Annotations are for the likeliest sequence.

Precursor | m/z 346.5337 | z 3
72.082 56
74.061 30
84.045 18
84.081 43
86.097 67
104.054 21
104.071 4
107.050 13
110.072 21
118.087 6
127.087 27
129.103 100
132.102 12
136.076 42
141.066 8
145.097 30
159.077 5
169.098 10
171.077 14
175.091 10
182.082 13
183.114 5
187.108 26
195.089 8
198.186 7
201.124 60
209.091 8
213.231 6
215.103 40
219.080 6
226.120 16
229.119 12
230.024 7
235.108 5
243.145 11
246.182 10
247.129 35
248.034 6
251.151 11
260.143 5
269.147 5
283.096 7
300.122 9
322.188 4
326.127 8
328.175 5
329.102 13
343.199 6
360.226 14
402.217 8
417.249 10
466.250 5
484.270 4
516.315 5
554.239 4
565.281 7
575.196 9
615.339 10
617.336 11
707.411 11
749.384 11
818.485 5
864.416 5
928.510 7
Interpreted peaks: 86.097 -> immonium L/I, 72.082 -> immonium V, 84.081 -> immonium K-NH3, 136.076 -> immonium Y, 104.054 -> immonium M, 360.226 -> y3+, 707.411 -> y6+, 246.182 -> y2+, 175.091 -> a2+, 402.217 -> b4+, 565.281 -> b5+, 118.087 -> y1+, 343.199 -> y3-NH3+, 818.485 -> y7-NH3+
First choice: AMKAYINKV
ID confidence: near certain, 99%
Chemical formula: C47H80N12O12S; Calculated monoisotopic mass: 1036.5739 Da; Explained intensity: 30%; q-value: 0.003; Source protein: Acyl-CoA-binding protein (DBI, P07108); Residues: 70-78; Residues whose order the peaks leave open: A1-K3

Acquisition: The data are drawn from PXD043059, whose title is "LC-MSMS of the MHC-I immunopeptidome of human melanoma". Source organism: Homo sapiens. Recorded for this sample: extract: MHC class I immunoprecipitated peptides. No digest: the peptides were measured without adding a protease. Run on orbitrap.